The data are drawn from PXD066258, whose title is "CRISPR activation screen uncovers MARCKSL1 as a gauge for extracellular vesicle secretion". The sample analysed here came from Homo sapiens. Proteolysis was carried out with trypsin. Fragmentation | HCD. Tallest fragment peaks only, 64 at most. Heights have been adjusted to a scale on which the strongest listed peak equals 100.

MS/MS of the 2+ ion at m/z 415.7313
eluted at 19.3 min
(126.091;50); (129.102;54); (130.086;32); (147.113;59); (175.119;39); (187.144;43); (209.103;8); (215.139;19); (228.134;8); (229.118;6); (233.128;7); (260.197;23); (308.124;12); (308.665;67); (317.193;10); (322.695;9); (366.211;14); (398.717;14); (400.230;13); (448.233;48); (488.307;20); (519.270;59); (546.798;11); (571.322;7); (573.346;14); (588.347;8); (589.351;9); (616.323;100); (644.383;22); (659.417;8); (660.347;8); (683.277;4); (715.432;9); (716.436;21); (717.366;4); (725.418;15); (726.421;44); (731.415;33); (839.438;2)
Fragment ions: 175.119 (y1), 187.144 (a2), 215.139 (b2), 308.665 (y6 2+), 317.193 (y3), 448.233 (y4), 519.270 (y5), 616.323 (y6), 717.366 (y7)
What it could be:
1) ITPAMAAR (prob. 0.99)
PTMs: none
Elemental formula: C35H63N11O10S
Monoisotopic mass: 829.4480 Da
Share of listed intensity explained: 42%
Measured neutral mass: 829.448 Da
Stretches of unproven order: none